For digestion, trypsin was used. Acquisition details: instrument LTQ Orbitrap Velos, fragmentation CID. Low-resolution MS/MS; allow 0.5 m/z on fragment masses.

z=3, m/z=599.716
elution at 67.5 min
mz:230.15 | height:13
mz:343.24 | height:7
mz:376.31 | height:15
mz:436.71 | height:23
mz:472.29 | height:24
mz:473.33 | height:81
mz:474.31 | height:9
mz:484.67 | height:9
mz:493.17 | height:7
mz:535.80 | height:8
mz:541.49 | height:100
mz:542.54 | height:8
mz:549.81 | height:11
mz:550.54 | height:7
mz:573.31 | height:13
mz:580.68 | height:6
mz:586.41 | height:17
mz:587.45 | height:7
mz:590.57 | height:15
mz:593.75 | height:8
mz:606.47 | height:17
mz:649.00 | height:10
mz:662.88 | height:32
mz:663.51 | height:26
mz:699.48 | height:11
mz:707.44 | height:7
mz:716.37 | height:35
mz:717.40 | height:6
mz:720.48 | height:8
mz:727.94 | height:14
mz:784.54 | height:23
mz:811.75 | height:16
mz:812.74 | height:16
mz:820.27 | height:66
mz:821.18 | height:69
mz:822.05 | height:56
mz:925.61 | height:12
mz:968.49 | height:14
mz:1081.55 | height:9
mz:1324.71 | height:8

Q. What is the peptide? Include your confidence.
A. (+229.16)-LEEDRLLLLPK(+229.16)
Confidence: 0.99

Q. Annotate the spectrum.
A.
541.49	y7++
473.33	y2
716.37	b4
662.88	b9++
663.51	y9++
472.29	b2
436.71	b5++
606.47	b8++
586.41	y3
376.31	y1
727.94	y10++
968.49	b6-NH3
573.31	a3
925.61	y6
549.81	b7++
699.48	y4
474.31	y2 isotope
1324.71	b9
593.75	p-H2O+++
343.24	b1
587.45	y3 isotope
493.17	b6++
717.40	b4 isotope